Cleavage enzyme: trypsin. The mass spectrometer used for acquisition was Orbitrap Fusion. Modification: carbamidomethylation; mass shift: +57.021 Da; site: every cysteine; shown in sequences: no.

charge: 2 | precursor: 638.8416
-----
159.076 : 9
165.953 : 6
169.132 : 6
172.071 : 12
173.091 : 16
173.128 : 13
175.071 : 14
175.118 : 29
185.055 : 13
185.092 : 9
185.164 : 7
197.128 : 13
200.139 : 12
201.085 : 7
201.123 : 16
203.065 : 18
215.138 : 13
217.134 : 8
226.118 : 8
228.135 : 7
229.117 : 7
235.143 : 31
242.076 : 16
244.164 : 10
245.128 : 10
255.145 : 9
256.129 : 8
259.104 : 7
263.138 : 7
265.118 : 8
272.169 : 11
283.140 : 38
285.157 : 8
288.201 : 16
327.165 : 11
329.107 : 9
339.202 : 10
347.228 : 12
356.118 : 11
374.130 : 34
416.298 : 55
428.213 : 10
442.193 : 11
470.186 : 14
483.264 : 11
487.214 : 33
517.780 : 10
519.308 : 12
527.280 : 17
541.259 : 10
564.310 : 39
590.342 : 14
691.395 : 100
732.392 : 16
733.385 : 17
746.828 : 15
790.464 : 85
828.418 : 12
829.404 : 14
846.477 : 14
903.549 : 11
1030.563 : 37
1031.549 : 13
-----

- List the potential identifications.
  DSGNLVTATATVK
Confidence: high, 99%
Other candidates: nothing close

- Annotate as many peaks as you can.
  347.228 = y3, 519.308 = y5, 590.342 = y6, 691.395 = y7, 790.464 = y8, 903.549 = y9, 203.065 = b2, 374.130 = b4, 487.214 = b5, 185.055 = b2-H2O, 242.076 = b3-H2O, 356.118 = b4-H2O, 470.186 = b5-NH3, 175.071 = a2, 259.104 = int(SGN), 285.157 = int(GNL)

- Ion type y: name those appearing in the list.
  y3, y5, y6, y7, y8 and y9.

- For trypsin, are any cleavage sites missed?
  The peptide contains none.

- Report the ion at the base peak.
  Ion: y7. m/z: 691.395. Corresponds to the last 7 residues (TATATVK), charge 1+.

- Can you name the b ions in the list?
  b2, b4 and b5.